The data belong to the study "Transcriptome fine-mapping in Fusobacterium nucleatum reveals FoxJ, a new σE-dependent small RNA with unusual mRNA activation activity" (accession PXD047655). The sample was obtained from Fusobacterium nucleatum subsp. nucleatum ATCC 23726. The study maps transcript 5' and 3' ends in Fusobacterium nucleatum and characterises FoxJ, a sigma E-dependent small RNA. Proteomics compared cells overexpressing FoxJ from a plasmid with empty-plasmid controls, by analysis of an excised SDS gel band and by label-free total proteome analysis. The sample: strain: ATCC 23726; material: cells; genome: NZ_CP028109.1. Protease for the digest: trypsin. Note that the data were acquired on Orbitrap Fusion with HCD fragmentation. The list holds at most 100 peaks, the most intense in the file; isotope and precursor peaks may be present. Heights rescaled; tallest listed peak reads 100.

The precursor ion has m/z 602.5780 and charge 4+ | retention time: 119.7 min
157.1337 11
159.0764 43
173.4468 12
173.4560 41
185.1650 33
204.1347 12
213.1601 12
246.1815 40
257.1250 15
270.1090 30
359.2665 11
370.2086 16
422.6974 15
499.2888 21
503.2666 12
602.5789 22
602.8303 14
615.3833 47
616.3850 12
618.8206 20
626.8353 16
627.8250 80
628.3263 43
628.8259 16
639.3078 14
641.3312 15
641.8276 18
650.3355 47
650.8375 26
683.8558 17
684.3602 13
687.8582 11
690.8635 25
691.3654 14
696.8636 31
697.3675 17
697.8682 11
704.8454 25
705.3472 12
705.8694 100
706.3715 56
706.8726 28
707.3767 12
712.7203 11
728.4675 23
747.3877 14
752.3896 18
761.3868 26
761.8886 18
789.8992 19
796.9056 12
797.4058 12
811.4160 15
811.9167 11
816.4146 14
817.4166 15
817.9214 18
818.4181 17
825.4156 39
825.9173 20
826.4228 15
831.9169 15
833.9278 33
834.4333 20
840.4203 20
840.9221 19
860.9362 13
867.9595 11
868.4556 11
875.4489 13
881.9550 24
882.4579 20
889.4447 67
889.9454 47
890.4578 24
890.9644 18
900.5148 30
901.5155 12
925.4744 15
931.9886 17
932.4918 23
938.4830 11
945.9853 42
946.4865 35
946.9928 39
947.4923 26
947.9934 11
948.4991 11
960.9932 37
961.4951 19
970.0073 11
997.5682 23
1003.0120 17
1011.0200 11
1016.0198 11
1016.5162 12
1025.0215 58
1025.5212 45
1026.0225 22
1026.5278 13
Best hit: no reliable match